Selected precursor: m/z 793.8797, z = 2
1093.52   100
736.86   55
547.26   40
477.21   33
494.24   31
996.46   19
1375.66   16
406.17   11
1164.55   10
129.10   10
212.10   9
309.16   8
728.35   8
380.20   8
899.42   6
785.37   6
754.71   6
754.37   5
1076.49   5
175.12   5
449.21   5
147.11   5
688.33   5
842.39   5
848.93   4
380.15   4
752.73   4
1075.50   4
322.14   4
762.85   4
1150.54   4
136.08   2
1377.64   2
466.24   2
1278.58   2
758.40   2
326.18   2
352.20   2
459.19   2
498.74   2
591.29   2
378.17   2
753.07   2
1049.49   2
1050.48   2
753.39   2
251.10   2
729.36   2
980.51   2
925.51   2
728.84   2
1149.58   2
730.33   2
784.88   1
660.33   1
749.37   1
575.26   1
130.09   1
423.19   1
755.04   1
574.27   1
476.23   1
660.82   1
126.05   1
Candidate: GGPPNAPPGGGPGGPMNR
Certainty: 99%
Alternatives: none
Modified residues: none
Formula: C66H103N23O21S
Theoretical neutral mass: 1585.7420 Da
Share of listed intensity explained: 79%
Backbone bonds with an ion: 12 of 17
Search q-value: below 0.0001
Order not fixed by the main ion series: P12-G13, G14-N17
Assigned peaks: {"y1 +R": 175.12, "y5": 574.27, "y7 +PG": 728.35, "y8 +G": 785.37, "y9 +G": 842.39, "y10 +G": 899.42, "y11 +P": 996.46, "y11^2": 498.74, "y12 +P": 1093.52, "y12^2": 547.26, "y13 +A": 1164.55, "y14 +N": 1278.58, "y15 +P": 1375.66, "y16^2 +P": 736.86, "b3 +GGP": 212.10, "b4 +P": 309.16, "b5 +N": 423.19, "b6 +A": 494.24, "b7 +P": 591.29, "b8 +P": 688.33, "y12-NH3": 1076.49, "b5-NH3": 406.17, "b6-H2O": 476.23, "b6-NH3": 477.21, "b15-NH3": 1150.54, "a6": 466.24, "precursor-H2O^2": 784.88}

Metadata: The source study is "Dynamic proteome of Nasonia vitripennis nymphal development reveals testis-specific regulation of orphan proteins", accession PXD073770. The material is from Nasonia vitripennis. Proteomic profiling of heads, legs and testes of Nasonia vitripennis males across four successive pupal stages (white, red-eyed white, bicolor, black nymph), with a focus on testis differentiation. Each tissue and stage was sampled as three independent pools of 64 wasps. Protease for the digest: trypsin. Data were collected on Q Exactive HF.